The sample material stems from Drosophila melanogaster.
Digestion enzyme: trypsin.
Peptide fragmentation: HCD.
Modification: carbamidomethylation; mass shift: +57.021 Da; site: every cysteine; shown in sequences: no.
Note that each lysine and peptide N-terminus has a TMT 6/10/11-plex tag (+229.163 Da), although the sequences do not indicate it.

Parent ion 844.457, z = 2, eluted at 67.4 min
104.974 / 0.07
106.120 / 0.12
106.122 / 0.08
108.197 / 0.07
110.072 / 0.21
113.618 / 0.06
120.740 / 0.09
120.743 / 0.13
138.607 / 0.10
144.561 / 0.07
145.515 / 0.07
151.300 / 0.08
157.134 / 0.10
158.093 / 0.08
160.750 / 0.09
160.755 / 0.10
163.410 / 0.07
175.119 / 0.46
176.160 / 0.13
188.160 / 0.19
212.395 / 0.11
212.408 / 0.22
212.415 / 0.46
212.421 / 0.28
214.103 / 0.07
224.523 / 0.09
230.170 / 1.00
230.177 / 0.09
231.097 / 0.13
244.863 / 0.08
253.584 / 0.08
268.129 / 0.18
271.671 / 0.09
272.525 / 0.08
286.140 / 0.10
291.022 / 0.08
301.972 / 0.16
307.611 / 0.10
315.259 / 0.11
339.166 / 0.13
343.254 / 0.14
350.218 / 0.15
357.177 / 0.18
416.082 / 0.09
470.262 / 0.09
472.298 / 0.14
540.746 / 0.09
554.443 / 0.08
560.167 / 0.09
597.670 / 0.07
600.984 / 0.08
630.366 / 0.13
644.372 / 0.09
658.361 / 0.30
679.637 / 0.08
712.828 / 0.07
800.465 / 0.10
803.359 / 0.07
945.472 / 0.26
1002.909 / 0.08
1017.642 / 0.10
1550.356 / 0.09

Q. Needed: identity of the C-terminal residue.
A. That is arginine (R).

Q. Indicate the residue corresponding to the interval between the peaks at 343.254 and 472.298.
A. The spacing of 129.044 matches glutamate (E), whose residue mass is 129.043.

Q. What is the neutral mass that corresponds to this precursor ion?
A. The value is 1686.899 Da, the product of (m/z − 1.00728) and 2.

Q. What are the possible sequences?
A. LEGETEGVPSTAIR
Confidence: confident, 99%
Could also be: -

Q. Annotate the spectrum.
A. y1 +R at 175.119, y6 at 644.372, y8 +GV at 800.465, b1 +L at 343.254, b2 +E at 472.298, b4 +GE at 658.361, b7 +TEG at 945.472, y1-17 at 158.093, a1 at 315.259, a4 at 630.366, cleaved tag at 230.170